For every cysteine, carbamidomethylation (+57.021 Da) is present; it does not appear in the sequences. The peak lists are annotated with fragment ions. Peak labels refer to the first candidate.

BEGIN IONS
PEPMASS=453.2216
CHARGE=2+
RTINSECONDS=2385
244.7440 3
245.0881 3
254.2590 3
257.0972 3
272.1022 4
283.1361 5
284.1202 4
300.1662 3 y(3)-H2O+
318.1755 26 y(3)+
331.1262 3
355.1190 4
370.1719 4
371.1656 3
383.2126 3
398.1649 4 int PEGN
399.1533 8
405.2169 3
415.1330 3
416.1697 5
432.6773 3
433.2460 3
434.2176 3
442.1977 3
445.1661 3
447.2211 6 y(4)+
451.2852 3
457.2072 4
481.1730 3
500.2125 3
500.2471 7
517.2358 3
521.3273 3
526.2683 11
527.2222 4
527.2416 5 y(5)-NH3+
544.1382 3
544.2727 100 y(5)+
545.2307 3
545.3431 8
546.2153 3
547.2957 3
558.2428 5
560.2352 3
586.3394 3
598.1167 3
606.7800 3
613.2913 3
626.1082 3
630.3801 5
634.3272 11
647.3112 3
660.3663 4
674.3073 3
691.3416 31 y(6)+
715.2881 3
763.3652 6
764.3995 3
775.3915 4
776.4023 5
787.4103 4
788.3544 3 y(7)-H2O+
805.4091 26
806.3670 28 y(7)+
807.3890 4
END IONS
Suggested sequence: VDFPEGNK (confident)
Chemical formula: C40H60N10O14; Precursor error: -0.4 ppm; Explained intensity: 46%; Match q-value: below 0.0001; Protein match: Myo-inositol transporter 2 (itr2, P87110); Taxon: Schizosaccharomyces pombe; Observed mass: 904.429 Da

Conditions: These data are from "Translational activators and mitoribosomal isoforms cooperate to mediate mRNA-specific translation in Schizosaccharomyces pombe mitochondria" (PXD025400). The sample originates from Schizosaccharomyces pombe 927. Conditions of this sample: material: mitochondria; extract: anti-cMyc immunoprecipitate. Digestion was done with trypsin. The data come from timsTOF Pro.